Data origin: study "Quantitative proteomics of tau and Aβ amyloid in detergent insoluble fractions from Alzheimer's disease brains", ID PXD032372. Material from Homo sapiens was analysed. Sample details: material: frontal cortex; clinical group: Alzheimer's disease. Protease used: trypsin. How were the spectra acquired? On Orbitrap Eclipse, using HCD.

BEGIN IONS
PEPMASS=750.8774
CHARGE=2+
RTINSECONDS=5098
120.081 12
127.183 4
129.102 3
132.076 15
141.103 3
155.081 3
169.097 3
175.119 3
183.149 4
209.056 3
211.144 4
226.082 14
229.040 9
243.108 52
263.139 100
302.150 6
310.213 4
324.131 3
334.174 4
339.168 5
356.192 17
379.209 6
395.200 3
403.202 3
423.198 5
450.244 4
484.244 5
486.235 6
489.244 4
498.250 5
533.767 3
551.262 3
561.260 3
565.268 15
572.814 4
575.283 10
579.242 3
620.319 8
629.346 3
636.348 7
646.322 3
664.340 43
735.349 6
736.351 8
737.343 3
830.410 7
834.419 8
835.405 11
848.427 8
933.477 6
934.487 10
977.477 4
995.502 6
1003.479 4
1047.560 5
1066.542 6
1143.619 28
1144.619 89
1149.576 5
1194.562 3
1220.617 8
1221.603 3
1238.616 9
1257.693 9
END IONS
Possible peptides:
  IQHADVPSFATAPF: near certain
Error: -0.4 ppm
Intensity explained: 42%
Backbone bonds with an ion: 9 of 13
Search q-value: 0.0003
Termini: one end was not made by the enzyme
Fragment assignments: y2 263.139, y3 334.174, b3 379.209, b4 450.244, b5 565.268, b6 664.340, b8 848.427, b9 995.502, b9++ 498.250, b10 1066.542, b10++ 533.767, b12 1238.616, b6-H2O 646.322, b8-H2O 830.410, b9-H2O 977.477, b9-H2O++ 489.244, b11-H2O 1149.576, b11-H2O++ 575.283, b12-H2O 1220.617, b12-NH3 1221.603, a6 636.348, HAD internal 324.131, HADV internal 423.198, imm F 120.081